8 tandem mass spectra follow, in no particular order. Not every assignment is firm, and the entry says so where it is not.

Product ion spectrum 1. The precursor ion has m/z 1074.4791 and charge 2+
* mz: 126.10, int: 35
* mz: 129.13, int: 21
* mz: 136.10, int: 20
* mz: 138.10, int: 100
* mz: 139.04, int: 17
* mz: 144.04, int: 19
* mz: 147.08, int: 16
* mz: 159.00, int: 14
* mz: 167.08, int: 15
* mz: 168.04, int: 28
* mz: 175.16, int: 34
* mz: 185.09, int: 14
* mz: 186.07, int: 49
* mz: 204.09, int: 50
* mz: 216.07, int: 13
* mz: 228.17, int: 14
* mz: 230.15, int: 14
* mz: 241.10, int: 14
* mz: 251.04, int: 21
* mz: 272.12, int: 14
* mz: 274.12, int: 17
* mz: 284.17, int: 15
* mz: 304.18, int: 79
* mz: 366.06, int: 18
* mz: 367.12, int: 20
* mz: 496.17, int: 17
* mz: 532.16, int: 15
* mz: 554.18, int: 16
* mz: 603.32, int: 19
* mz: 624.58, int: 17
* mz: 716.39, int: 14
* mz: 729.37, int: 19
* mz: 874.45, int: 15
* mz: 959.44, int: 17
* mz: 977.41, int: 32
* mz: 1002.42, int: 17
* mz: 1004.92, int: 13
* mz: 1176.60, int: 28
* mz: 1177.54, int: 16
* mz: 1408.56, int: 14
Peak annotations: 175.16 y1, 304.18 y2, 532.16 y4, 603.32 y5, 716.39 y6, 1002.42 y9, 1176.60 y11, 1408.56 y13, 230.15 b2, 874.45 y8 or b8-H3PO4, 1177.54 y11 M+1
Plausible peptides:
#1 KTS(+79.97)DVETMSSQSALALDER - leaning
#2 KT(+79.97)SDVETMSSQSALALDER - doubtful
Same sequence; the site is what is uncertain.
Taxon: Mus musculus

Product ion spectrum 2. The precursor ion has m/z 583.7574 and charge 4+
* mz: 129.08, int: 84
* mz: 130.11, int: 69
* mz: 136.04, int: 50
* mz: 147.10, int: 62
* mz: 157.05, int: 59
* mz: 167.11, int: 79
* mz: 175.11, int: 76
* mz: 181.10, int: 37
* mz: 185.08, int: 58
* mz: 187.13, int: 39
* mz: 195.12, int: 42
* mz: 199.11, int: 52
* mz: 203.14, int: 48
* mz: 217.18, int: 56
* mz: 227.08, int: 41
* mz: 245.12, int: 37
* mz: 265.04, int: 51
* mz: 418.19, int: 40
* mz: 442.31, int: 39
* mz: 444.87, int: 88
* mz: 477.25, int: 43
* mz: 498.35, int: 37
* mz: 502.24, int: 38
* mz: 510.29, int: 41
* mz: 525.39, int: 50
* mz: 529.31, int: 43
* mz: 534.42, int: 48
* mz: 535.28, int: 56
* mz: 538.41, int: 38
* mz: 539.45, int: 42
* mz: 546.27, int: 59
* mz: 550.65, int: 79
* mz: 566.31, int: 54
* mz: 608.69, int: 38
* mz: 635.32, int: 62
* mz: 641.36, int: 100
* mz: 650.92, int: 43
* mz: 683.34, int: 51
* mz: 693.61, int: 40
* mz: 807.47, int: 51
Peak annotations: no ion series assigned
Plausible peptides: unidentified

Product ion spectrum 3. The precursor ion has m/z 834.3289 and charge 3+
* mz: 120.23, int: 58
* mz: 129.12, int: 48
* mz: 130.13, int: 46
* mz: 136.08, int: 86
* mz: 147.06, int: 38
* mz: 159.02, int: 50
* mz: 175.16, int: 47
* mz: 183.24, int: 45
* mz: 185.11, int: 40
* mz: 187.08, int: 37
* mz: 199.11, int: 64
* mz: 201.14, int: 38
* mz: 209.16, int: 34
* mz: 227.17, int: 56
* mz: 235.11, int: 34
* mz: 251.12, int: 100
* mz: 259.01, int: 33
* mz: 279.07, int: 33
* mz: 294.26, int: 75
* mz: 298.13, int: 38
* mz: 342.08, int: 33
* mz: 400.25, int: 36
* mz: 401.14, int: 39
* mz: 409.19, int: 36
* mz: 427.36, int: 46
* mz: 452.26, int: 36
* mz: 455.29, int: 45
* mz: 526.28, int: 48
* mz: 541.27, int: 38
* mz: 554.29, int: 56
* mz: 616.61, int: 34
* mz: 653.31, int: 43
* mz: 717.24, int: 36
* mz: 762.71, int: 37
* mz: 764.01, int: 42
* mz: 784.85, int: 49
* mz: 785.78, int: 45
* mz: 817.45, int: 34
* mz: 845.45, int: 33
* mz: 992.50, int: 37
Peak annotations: 147.06 y1, 294.26 y2, 409.19 y3, 653.31 y5, 455.29 b4, 554.29 b5, 845.45 b7, 992.50 b8, 129.12 y1-H2O, 187.08 b2-H2O, 120.23 imm F, 136.08 imm Y
Plausible peptides:
#1 FGIHVYQFPECDS(+79.97)DEDEDFK picked at isotope +1 - confident
Modifications: phosphorylation on S13
Taxon: Mus musculus

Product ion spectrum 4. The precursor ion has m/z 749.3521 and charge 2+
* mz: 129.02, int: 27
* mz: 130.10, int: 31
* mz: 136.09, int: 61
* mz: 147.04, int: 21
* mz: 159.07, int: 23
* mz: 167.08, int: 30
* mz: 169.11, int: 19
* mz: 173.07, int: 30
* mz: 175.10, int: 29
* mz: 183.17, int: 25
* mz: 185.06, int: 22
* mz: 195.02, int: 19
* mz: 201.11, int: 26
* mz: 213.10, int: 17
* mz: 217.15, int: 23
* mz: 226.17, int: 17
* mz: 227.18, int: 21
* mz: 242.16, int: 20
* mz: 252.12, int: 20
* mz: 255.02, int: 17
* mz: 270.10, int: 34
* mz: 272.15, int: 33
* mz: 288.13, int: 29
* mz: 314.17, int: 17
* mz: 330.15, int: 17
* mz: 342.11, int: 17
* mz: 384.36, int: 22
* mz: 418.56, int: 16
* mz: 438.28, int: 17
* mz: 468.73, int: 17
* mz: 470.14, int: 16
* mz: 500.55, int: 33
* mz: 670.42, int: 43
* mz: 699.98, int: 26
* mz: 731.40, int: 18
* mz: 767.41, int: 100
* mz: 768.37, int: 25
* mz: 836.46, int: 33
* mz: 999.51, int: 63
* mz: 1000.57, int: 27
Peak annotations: 175.10 y1, 272.15 y2, 670.42 y6, 767.41 y7, 384.36 y7++, 201.11 b2, 288.13 b3, 731.40 b6, 836.46 y8-H3PO4, 999.51 y9-H3PO4, 500.55 y9-H3PO4++, 183.17 b2-H2O, 270.10 b3-H2O, 173.07 a2, 136.09 imm Y, 768.37 y7 M+1, 1000.57 y9-H3PO4 M+1
Plausible peptides:
#1 EASLYS(+79.97)PPSTLPR - confident
Modifications: phosphorylation on S6
Error: -1.1 ppm
Taxon: Mus musculus

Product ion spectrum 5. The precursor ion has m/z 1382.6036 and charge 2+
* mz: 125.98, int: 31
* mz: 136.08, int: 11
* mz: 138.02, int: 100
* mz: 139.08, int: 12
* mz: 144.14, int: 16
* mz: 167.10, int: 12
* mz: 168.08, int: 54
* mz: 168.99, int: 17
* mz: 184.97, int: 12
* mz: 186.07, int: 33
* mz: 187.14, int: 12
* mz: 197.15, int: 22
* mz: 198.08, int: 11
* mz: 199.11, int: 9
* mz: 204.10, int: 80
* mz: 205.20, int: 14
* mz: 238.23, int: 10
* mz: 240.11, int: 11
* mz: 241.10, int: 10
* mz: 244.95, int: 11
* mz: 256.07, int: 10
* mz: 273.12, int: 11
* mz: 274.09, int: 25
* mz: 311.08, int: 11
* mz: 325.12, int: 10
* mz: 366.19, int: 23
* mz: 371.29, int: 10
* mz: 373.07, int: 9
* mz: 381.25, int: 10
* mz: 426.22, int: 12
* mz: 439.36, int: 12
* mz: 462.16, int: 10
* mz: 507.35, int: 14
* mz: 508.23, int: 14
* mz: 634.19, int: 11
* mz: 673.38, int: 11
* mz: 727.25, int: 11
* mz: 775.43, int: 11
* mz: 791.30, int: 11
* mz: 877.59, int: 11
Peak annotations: no ion series assigned
Plausible peptides: no peptide assigned

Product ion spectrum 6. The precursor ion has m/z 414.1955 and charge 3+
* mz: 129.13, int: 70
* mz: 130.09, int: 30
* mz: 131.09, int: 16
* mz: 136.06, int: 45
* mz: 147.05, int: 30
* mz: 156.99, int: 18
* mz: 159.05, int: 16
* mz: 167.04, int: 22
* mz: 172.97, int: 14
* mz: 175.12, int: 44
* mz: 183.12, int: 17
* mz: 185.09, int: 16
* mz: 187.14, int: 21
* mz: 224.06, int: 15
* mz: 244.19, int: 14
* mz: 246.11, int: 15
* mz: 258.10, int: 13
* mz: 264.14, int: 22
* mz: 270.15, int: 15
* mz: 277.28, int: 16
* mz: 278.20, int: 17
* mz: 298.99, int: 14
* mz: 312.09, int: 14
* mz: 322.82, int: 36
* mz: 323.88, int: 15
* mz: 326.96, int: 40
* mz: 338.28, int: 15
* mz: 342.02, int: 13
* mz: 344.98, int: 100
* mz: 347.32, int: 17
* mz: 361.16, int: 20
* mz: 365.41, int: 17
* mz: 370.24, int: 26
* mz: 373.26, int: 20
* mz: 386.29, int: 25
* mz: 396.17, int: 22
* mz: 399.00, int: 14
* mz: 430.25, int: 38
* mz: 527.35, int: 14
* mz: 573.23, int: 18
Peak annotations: no ion series assigned
Plausible peptides: unidentified

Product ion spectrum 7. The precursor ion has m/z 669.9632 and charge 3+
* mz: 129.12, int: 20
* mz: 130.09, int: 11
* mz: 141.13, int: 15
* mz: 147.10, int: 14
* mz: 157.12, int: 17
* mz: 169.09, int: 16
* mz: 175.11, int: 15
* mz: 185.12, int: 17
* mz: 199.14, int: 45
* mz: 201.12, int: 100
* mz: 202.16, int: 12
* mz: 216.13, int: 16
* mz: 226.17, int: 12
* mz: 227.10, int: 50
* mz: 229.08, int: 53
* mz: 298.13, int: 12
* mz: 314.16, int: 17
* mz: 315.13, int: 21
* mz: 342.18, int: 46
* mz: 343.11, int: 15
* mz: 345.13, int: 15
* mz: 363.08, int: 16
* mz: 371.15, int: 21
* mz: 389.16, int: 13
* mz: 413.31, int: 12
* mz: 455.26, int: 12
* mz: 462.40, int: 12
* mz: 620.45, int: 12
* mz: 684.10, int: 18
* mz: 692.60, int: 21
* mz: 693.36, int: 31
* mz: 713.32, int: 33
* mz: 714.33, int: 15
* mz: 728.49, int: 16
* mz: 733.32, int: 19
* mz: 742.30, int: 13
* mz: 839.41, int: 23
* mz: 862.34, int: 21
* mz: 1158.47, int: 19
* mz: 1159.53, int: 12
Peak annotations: 147.10 y1, 371.15 y3, 713.32 y7, 693.36 y13++, 229.08 b2, 342.18 b3, 455.26 b4, 839.41 b8, 129.12 y1-H2O, 216.13 y2-H2O, 862.34 y8-H2O, 1158.47 y12-H3PO4, 728.49 y15-H3PO4++, 201.12 a2, 314.16 a3, 714.33 y7 M+1, 1159.53 y12-H3PO4 M+1
Plausible peptides:
#1 DIILAPESCEGS(+79.97)PSSAHSK - leaning
#2 DIILAPES(+79.97)CEGSPSSAHSK - doubtful
Same sequence; the site is what is uncertain.
Taxon: Mus musculus

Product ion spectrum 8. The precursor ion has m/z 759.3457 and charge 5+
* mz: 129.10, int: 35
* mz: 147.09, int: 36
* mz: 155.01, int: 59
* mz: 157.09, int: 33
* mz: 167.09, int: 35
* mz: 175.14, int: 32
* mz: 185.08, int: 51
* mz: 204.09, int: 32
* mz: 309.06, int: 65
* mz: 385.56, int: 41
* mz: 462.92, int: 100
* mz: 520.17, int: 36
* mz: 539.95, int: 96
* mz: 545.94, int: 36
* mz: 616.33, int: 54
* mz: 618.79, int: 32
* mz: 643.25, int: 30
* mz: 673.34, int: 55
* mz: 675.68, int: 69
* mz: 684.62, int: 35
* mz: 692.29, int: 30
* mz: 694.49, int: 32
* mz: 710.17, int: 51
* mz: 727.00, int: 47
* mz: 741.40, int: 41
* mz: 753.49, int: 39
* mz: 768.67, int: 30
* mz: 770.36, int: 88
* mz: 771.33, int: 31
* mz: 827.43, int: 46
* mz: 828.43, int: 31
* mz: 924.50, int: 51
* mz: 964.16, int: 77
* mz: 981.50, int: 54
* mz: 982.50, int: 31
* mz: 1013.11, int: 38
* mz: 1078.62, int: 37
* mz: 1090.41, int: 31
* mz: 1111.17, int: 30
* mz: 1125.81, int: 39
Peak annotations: no ion series assigned
Plausible peptides: no peptide assigned

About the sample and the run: Sampled organism(s): Mus musculus. Run on Orbitrap Fusion Lumos. The fragment scans are low resolution (about ±0.5 m/z).